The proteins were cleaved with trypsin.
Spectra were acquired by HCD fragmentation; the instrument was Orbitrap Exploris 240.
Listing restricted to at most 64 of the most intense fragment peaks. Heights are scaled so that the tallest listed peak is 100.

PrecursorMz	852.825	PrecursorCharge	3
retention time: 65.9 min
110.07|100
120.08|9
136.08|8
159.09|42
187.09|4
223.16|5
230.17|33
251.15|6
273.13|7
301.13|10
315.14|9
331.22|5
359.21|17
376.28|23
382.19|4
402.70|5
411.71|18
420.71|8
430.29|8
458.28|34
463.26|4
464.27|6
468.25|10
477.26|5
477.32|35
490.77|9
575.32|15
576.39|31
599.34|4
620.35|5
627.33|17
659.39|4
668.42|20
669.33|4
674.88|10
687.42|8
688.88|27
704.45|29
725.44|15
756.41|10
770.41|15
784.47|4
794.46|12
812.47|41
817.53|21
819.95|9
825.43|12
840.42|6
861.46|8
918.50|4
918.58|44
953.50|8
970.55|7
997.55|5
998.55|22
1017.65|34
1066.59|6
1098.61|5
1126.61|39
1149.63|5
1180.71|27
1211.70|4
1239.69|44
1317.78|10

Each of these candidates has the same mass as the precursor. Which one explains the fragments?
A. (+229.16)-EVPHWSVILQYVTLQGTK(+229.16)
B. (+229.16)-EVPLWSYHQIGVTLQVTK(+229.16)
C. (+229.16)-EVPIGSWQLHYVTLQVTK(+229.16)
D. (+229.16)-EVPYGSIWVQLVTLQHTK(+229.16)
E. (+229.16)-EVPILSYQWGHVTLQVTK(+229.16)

Select C ((+229.16)-EVPIGSWQLHYVTLQVTK(+229.16)). b and y ions matched: 4 for A, 12 for B, 21 for C, 4 for D and 12 for E.

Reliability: 99%
Ion assignments: 376.28 -> y1, 477.32 -> y2, 576.39 -> y3, 704.45 -> y4, 817.53 -> y5, 918.58 -> y6, 1017.65 -> y7, 1180.71 -> y8, 1317.78 -> y9, 659.39 -> y9^2+, 359.21 -> b1, 458.28 -> b2, 668.42 -> b4, 725.44 -> b5, 812.47 -> b6, 998.55 -> b7, 1126.61 -> b8, 1239.69 -> b9, 688.88 -> b10^2+, 770.41 -> b11^2+, 819.95 -> b12^2+, 687.42 -> y4-17, 794.46 -> b6-18, 861.46 -> b13-18^2+, 918.50 -> b14-17^2+, 331.22 -> a1, 430.29 -> a2, 784.47 -> a6, 970.55 -> a7, 1098.61 -> a8, 1211.70 -> a9, 223.16 -> internal LH-28, 251.15 -> internal LH, 273.13 -> internal HY-28, 301.13 -> internal HY, 315.14 -> internal WQ, 669.33 -> internal PIGSWQ, 110.07 -> imm. H, 136.08 -> imm. Y, 159.09 -> imm. W, 230.17 -> tag ion